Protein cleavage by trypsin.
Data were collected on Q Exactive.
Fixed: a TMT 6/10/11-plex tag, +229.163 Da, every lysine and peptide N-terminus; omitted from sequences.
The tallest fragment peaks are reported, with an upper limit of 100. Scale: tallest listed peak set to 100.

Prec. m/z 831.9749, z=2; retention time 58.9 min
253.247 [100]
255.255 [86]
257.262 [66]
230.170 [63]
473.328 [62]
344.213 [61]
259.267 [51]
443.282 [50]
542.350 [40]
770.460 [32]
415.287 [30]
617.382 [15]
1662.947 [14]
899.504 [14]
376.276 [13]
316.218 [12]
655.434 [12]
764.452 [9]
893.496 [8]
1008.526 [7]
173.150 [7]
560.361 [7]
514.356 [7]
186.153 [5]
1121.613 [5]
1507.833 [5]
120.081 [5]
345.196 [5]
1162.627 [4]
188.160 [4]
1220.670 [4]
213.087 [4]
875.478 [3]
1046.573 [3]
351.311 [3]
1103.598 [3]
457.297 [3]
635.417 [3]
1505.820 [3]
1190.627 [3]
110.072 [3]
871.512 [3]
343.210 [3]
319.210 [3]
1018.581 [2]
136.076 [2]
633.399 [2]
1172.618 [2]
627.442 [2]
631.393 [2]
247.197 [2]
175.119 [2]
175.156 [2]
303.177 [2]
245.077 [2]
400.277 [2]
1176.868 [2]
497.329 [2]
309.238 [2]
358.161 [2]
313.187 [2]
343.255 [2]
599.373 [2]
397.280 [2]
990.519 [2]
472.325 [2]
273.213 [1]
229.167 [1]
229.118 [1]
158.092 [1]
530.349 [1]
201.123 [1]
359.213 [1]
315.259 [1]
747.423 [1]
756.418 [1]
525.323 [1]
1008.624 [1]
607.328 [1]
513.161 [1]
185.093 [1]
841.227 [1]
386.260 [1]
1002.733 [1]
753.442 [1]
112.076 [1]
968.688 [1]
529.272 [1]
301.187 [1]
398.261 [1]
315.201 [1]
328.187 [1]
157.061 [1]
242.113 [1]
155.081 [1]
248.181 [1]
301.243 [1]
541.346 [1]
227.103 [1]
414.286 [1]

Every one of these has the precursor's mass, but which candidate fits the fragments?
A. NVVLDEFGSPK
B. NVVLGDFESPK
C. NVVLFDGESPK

The peptide is NVVLDEFGSPK (A). Looking at matched b and y ions, we get 18 for A, 12 for B and 12 for C.

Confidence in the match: 99%
Fragment ions:
tag ion: 230.170
y2: 473.328
b1: 344.213
b2: 443.282
b3: 542.350
b5: 770.460
a2: 415.287
y4: 617.382
prec: 1662.947
b6: 899.504
y1: 376.276
a1: 316.218
b4: 655.434
y5: 764.452
y6: 893.496
y7: 1008.526
y3: 560.361
a3: 514.356
y8: 1121.613
F immonium: 120.081
a9: 1162.627
y9: 1220.670
y6-H2O: 875.478
b7: 1046.573
b8: 1103.598
b9: 1190.627
a6: 871.512
a7: 1018.581
b9-H2O: 1172.618
a4: 627.442
int DE: 245.077
int LDE: 358.161
y4-H2O: 599.373
int LD: 229.118
int LD-CO: 201.123
y5-NH3: 747.423
b3-NH3: 525.323
int SP: 185.093
int VLD: 328.187
int GSP: 242.113